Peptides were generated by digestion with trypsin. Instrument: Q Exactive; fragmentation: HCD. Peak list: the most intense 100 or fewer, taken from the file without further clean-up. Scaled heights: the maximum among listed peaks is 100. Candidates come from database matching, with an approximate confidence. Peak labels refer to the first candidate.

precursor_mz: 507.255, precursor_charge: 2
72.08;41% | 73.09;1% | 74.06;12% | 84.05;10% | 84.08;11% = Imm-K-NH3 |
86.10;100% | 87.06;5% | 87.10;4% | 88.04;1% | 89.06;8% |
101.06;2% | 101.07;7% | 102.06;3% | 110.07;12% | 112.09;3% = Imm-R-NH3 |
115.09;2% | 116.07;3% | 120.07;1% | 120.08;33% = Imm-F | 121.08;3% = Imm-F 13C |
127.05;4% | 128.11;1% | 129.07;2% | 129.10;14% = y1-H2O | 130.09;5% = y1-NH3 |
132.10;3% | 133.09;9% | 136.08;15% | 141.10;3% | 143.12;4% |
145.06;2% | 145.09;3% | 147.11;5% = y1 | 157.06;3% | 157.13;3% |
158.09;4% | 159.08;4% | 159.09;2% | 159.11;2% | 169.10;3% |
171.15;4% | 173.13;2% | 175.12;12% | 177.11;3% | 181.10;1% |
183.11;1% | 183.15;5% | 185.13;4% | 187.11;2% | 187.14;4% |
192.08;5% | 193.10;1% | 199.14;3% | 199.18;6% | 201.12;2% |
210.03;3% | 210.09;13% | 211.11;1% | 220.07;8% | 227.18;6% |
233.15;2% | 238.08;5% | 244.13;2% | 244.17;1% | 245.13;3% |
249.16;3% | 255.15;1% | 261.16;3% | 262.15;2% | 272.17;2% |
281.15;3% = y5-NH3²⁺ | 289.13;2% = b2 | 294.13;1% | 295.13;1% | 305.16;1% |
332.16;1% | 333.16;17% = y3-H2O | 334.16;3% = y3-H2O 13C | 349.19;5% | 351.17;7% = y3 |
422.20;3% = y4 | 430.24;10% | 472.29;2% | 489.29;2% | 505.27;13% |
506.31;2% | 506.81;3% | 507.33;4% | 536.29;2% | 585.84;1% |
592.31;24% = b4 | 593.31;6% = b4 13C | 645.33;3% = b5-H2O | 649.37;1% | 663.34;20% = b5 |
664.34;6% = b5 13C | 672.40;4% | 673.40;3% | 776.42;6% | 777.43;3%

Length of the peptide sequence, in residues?
Number of residues: 8.

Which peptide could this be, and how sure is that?
KC[+57.0215]FRAGM[+15.9949]K
Confidence: fairly confident, 85%
Close rivals: KC[+57.0215]RFAGM[+15.9949]K - doubtful, 5%
The order of two neighbouring residues is in doubt.

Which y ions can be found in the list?
y1, y3 and y4.